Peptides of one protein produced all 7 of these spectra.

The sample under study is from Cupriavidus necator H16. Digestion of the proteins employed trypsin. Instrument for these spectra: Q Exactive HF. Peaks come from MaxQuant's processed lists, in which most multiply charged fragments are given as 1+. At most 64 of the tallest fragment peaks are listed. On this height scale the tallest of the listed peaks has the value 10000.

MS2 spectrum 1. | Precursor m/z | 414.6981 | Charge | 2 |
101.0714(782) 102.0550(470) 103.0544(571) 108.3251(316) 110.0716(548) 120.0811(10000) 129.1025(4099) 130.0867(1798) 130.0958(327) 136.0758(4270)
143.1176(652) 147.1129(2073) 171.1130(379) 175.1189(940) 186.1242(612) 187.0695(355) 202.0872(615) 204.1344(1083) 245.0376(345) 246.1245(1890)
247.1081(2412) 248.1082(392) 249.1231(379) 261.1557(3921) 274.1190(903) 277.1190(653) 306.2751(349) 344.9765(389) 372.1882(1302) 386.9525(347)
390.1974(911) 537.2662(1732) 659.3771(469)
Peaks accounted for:
- y1 +K, 147.1129
- y2 +G, 204.1344
- y3 +G, 261.1557
- y4 +E, 390.1974
- y5 +F, 537.2662
- y1-H2O, 129.1025
- y1-NH3, 130.0867
- y2-H2O, 186.1242
- y4-H2O, 372.1882
- b2-H2O, 274.1190
- a1, 101.0714
- int. EG, 187.0695
- int. FE-CO, 249.1231
- int. FE, 277.1190
- immonium E, 102.0550
- immonium F, 120.0811
- immonium Y, 136.0758
Assignment: QYFEGGK
Posterior probability: 99%

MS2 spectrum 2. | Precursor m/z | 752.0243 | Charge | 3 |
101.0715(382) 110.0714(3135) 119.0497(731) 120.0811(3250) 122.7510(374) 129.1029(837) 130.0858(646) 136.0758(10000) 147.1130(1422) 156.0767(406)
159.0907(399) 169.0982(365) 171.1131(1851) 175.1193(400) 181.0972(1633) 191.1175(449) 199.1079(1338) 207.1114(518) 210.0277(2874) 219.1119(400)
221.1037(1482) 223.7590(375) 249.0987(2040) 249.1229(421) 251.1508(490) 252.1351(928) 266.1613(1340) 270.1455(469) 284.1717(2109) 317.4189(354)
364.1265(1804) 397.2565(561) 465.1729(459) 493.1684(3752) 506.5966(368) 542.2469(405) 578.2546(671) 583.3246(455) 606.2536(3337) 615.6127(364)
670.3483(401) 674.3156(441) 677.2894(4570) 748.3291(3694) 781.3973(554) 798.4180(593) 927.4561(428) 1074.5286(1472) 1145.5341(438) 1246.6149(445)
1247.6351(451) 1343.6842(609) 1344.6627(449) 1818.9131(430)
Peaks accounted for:
- y1 +K, 147.1130
- y2 +H, 284.1717
- y3 +L, 397.2565
- y6 +QSW, 798.4180
- y7 +E, 927.4561
- y8 +F, 1074.5286
- y10 +TA, 1246.6149
- y11 +P, 1343.6842
- b2 +[-17.0265]-QH, 249.0987
- b3 +D, 364.1265
- b4 +E, 493.1684
- b5 +L, 606.2536
- b6 +A, 677.2894
- b7 +A, 748.3291
- y1-H2O, 129.1029
- y1-NH3, 130.0858
- y2-H2O, 266.1613
- y6-NH3, 781.3973
- a2, 221.1037
- a4, 465.1729
- a5, 578.2546
- int. PT-CO, 171.1131
- int. PT-H2O, 181.0972
- int. AF-CO, 191.1175
- int. PT, 199.1079
- int. AF, 219.1119
- int. LH, 251.1508
- int. PTA-H2O, 252.1351
- int. PTA, 270.1455
- int. PTAFEQ, 674.3156
- immonium Q, 101.0715
- immonium H, 110.0714
- immonium F, 120.0811
- immonium Y, 136.0758
- immonium W, 159.0907
Assignment: [-17.0265]-QHDELAAYPTAFEQSWLHK
Posterior probability: 99%

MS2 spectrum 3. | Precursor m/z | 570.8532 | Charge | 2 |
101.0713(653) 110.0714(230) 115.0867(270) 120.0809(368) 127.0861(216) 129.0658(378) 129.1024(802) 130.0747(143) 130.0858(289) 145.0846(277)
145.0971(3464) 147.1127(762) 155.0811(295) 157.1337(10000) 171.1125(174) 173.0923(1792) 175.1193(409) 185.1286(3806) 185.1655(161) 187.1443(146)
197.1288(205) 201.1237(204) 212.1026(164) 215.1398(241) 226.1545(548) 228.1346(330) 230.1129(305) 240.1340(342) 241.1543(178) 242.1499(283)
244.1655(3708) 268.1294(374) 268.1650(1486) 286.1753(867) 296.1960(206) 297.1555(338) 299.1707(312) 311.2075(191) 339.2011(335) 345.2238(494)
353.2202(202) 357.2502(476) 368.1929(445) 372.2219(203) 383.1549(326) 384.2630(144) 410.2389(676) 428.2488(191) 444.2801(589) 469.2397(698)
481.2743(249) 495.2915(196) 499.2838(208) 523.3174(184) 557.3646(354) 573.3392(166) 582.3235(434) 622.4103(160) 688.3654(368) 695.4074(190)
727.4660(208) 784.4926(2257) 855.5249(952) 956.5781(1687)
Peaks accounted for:
- y1 +K, 147.1127
- y2 +P, 244.1655
- y3 +L, 357.2502
- y4 +S, 444.2801
- y5 +L, 557.3646
- y7 +GL, 727.4660
- y8 +G, 784.4926
- y9 +A, 855.5249
- y10 +T, 956.5781
- b2 +AI, 185.1286
- b3 +T, 286.1753
- y1-H2O, 129.1024
- y1-NH3, 130.0858
- y2-H2O, 226.1545
- b3-H2O, 268.1650
- b4-H2O, 339.2011
- a2, 157.1337
- int. AG-CO, 101.0713
- int. AG, 129.0658
- int. TA-CO, 145.0971
- int. TA-H2O, 155.0811
- int. GL, 171.1125
- int. TA, 173.0923
- int. IT-CO, 187.1443
- int. IT-H2O, 197.1288
- int. LS, 201.1237
- int. TAG-H2O, 212.1026
- int. IT, 215.1398
- int. GGL, 228.1346
- int. TAG, 230.1129
- int. AGGL, 299.1707
Assignment: AITAGGLLSLPK
Posterior probability: 99%

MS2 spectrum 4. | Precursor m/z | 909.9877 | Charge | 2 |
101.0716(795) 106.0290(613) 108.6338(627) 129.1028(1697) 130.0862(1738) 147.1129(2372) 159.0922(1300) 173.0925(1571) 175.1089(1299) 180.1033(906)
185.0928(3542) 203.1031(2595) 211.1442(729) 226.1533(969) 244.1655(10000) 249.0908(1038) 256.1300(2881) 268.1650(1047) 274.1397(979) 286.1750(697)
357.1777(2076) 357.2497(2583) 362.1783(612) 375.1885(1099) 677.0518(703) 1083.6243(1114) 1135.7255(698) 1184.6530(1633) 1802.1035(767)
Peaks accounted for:
- y1 +K, 147.1129
- y2 +P, 244.1655
- y3 +L, 357.2497
- y9, 1083.6243
- b2 +TT, 203.1031
- b3 +A, 274.1397
- b4 +T, 375.1885
- y1-H2O, 129.1028
- y1-NH3, 130.0862
- y2-H2O, 226.1533
- b2-H2O, 185.0928
- b3-H2O, 256.1300
- b4-H2O, 357.1777
- a2, 175.1089
- int. TA, 173.0925
- int. LP, 211.1442
- int. M[+15.9949]T, 249.0908
- int. ATL-H2O, 268.1650
- int. ATL, 286.1750
- immonium Q, 101.0716
- immonium W, 159.0922
Assignment: TTATLM[+15.9949]TGIEQWLLPK
Posterior probability: 99%

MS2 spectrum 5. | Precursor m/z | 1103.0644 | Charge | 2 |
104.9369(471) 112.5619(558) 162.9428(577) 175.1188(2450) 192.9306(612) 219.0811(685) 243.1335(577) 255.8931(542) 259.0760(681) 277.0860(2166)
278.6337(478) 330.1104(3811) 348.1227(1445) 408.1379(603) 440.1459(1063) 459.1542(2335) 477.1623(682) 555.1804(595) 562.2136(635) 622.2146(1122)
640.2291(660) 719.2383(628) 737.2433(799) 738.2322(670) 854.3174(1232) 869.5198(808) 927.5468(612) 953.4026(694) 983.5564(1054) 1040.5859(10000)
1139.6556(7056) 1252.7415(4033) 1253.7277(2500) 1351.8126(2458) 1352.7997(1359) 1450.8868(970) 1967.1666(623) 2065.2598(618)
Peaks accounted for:
- y1 +R, 175.1188
- y9, 869.5198
- y11 +GG, 983.5564
- y12 +G, 1040.5859
- y13 +V, 1139.6556
- y14 +I, 1252.7415
- y15 +V, 1351.8126
- y16 +V, 1450.8868
- b3 +EAM[+15.9949], 348.1227
- b4 +E, 477.1623
- b5 +Y, 640.2291
- b7 +DV, 854.3174
- b8 +V, 953.4026
- b3-H2O, 330.1104
- b4-H2O, 459.1542
- b5-H2O, 622.2146
- b6-H2O, 737.2433
- int. AM[+15.9949], 219.0811
- int. M[+15.9949]E-H2O, 259.0760
- int. M[+15.9949]E, 277.0860
- int. EYD, 408.1379
- int. M[+15.9949]EY, 440.1459
- int. M[+15.9949]EYD, 555.1804
Assignment: EAM[+15.9949]EYDVVIVGGGPAGLATAIR
Posterior probability: 95%

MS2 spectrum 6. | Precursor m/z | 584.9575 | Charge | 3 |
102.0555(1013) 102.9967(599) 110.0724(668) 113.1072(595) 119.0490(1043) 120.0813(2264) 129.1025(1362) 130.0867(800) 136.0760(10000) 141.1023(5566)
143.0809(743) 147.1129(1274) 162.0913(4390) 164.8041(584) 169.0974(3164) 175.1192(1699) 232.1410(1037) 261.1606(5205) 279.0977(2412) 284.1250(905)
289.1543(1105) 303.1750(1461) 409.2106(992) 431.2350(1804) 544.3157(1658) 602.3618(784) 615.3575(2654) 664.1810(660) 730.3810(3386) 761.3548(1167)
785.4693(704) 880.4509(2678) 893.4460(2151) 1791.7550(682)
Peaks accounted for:
- y1 +R, 175.1192
- y2 +G, 232.1410
- y3 +A, 303.1750
- y4 +Q, 431.2350
- y5 +L, 544.3157
- y6 +A, 615.3575
- y7 +D, 730.3810
- y8 +Y, 893.4460
- b8, 761.3548
- int. AA, 143.0809
- int. YD, 279.0977
- immonium E, 102.0555
- immonium Y, 136.0760
Assignment: TGM[+15.9949]LAAEAVYDALQAGR
Posterior probability: 99%

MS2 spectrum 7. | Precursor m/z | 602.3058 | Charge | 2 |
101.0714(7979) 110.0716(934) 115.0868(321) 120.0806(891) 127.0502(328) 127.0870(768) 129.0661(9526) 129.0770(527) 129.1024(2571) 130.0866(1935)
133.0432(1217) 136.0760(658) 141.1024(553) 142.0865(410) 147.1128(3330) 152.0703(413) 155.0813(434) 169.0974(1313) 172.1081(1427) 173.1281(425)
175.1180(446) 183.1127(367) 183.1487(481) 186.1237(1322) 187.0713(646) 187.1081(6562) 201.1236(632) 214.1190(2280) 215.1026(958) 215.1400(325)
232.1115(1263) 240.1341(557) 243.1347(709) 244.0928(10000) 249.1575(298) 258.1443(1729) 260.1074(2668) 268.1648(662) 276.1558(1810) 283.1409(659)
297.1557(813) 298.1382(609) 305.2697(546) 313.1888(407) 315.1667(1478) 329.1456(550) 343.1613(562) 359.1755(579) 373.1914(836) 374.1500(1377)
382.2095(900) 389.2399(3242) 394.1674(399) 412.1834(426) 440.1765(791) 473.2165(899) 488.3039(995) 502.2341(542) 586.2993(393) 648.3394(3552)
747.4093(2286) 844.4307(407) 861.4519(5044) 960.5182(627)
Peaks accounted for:
- y1 +K, 147.1128
- y2 +E, 276.1558
- y3 +L, 389.2399
- y4 +V, 488.3039
- y5 +C[+57.0215], 648.3394
- y6 +V, 747.4093
- y7 +N, 861.4519
- y8 +V, 960.5182
- b2 +GA, 129.0661
- b3 +D, 244.0928
- b4 +V, 343.1613
- y1-H2O, 129.1024
- y1-NH3, 130.0866
- y2-H2O, 258.1443
- y7-NH3, 844.4307
- b5-NH3, 440.1765
- a2, 101.0714
- a4, 315.1667
- int. VN-CO, 186.1237
- int. AD, 187.0713
- int. DV-CO, 187.1081
- int. VN, 214.1190
- int. DV, 215.1026
- int. LE-CO, 215.1400
- int. VC[+57.0215]-CO, 232.1115
- int. LE, 243.1347
- int. VC[+57.0215], 260.1074
- int. VNV, 313.1888
- int. DVN, 329.1456
- int. VC[+57.0215]V, 359.1755
- int. C[+57.0215]VL, 373.1914
- int. NVC[+57.0215], 374.1500
- int. VNVC[+57.0215], 473.2165
- int. C[+57.0215]VLE, 502.2341
- immonium C(cam), 133.0432
Assignment: GADVNVC[+57.0215]VLEK
Posterior probability: 99%

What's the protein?
Electron transfer flavoprotein-ubiquinone oxidoreductase (fixC, Q0KC07).

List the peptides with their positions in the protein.
EAMEYDVVIVGGGPAGLATAIR (14-35), GADVNVCVLEK (44-54), QYFEGGK (299-305), AITAGGLLSLPK (313-324), TGMLAAEAVYDALQAGR (354-370), QHDELAAYPTAFEQSWLHK (371-389), TTATLMTGIEQWLLPK (406-421).

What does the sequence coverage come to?
The protein has 562 residues and they cover 104 of them (19%).